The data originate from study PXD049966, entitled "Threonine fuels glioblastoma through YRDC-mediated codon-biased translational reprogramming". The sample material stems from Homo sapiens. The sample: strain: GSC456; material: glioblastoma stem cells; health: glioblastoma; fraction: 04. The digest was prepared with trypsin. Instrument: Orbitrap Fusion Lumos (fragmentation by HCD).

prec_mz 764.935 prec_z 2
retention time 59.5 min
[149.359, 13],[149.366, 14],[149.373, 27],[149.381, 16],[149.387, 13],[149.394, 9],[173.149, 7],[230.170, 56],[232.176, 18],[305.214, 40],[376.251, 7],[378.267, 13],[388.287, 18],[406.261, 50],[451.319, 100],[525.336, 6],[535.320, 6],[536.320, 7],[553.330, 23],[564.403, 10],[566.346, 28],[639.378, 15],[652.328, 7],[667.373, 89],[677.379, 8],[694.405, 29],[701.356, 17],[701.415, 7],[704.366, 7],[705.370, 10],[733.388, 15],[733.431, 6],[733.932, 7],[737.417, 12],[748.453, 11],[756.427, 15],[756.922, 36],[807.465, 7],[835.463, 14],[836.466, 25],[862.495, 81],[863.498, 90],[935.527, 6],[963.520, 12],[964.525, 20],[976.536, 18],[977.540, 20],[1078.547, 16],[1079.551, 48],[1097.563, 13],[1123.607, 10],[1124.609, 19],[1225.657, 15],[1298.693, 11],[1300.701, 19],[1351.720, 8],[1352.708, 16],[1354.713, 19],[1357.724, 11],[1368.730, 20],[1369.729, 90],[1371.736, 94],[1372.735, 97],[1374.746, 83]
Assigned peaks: 305.214 tag ion | 378.267 a1 | 406.261 b1 | 451.319 y1 | 525.336 a2 | 535.320 b2-H2O | 553.330 b2 | 566.346 y2 | 639.378 a3 | 667.373 b3 | 677.379 y3-NH3 | 694.405 y3 | 756.427 prec-NH3++ | 807.465 a5 | 835.463 b5 | 862.495 y5 | 935.527 a6 | 963.520 b6 | 976.536 y6 | 977.540 y6 isotope | 1078.547 b7 | 1123.607 y7
Interpretation: [+304.2071]-TFNPAQDK[+304.2071]
Estimated confidence: 0.99
Also possible: none in contention
Taxon: Homo sapiens; Neutral mass: 1527.855 Da; Residues whose order the peaks leave open: P4-A5